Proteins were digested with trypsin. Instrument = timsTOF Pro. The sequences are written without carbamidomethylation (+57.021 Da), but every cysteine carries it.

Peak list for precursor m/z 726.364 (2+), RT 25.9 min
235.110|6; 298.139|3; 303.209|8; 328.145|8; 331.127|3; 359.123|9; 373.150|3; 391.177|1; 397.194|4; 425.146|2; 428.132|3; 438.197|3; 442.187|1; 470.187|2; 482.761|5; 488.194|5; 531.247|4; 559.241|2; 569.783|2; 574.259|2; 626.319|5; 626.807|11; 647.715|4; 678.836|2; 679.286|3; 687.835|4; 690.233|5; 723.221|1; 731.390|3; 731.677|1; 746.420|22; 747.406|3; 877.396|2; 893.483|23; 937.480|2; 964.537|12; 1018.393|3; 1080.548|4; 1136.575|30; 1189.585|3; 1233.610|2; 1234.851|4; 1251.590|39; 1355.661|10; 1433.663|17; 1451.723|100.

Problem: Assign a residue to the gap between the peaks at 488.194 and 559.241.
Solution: Taking the difference yields 71.047, in agreement with alanine (A), residue mass 71.037.

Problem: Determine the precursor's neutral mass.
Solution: 1450.713 Da, i.e. (m/z − 1.00728) × 2.

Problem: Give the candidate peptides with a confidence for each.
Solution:
- SIN[Deamidated]GDAFSNEIKR (99%)

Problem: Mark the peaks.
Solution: y2+ at 303.209; y6+ at 746.420; y7+ at 893.483; y8+ at 964.537; y8++ at 482.761; y10+ at 1136.575; y11+ at 1251.590; b5+ at 488.194; b6+ at 559.241; y11-H2O+ at 1233.610; b3-H2O+ at 298.139; b5-H2O+ at 470.187; b10-H2O+ at 1018.393; int. SNE at 331.127

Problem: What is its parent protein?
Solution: Enoyl-[acyl-carrier-protein] reductase [NADH] (fabV, A5FE91), residues 106 to 118.

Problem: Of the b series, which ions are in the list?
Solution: b5 and b6.